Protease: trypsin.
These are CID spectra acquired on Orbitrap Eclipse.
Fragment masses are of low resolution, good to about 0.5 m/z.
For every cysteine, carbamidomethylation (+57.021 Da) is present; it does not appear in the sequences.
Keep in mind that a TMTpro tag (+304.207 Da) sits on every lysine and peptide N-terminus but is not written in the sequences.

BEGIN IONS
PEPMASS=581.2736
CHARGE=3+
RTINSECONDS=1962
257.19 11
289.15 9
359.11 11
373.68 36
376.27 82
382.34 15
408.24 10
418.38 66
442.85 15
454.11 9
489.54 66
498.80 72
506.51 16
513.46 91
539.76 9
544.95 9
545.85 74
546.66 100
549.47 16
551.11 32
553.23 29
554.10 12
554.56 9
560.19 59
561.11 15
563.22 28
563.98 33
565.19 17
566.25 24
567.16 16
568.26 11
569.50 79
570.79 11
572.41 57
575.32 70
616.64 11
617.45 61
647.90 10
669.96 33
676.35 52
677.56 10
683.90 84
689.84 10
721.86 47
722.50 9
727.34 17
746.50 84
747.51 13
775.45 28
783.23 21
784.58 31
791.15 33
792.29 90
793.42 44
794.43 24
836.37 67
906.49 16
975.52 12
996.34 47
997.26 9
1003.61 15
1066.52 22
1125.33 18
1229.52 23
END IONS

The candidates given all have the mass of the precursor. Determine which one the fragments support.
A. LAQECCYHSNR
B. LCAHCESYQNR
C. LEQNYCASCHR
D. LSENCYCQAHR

Selected: A, LAQECCYHSNR.

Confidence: high, 99%
Assigned peaks: 257.19 -> y4^2, 289.15 -> y2, 376.27 -> y3, 418.38 -> b1, 454.11 -> b5^2, 498.80 -> y7^2, 513.46 -> y4, 563.22 -> y8^2, 575.32 -> parent-H2O^3, 617.45 -> b3, 676.35 -> y5, 683.90 -> b8^2, 727.34 -> b9^2, 746.50 -> b4, 747.51 -> b4+i, 775.45 -> b10-H2O^2, 784.58 -> b10^2, 836.37 -> y6, 906.49 -> b5, 996.34 -> y7, 997.26 -> y7+i, 1066.52 -> b6, 1125.33 -> y8, 1229.52 -> b7